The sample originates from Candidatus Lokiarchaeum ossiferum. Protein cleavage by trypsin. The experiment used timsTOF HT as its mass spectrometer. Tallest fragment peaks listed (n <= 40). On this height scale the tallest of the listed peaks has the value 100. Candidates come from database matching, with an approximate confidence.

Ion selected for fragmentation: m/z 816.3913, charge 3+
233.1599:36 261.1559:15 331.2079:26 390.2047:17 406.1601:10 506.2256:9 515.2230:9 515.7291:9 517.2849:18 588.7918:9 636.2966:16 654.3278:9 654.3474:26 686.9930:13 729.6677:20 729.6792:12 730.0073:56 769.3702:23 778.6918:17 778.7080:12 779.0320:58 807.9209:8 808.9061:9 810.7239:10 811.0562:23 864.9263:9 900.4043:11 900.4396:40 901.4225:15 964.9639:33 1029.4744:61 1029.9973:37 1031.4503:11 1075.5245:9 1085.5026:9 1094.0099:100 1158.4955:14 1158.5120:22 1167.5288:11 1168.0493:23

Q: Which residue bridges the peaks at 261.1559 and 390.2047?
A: The two peaks differ by 129.0488; this matches glutamate (E), residue mass 129.0426.

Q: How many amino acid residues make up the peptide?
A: It contains 20 residues.

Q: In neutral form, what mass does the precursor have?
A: 2446.152 Da, i.e. (m/z − 1.00728) × 3.

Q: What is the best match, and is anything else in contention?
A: LFEEEADKITIEEMDHWGVR
Certainty: very strong

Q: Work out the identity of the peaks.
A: {"1094.0099": "y18(2+)", "1029.4744": "y8", "900.4396": "y15(2+)", "964.9639": "y16(2+)", "654.3474": "y5", "331.2079": "y3", "811.0562": "precursor-NH3(3+) M+1", "769.3702": "y6", "1158.5120": "y19-H2O(2+)", "729.6677": "y18(3+)", "517.2849": "y4", "390.2047": "b3", "778.6918": "y19(3+)", "636.2966": "y10(2+)", "261.1559": "b2", "1158.4955": "y9", "900.4043": "y7", "1167.5288": "y19(2+)", "406.1601": "int FEE", "810.7239": "precursor-NH3(3+)", "506.2256": "y8-H2O(2+)", "1075.5245": "b9", "515.7291": "y8(2+) M+1", "1085.5026": "y18-NH3(2+)", "864.9263": "y14(2+)", "515.2230": "y8(2+)", "588.7918": "b10(2+)"}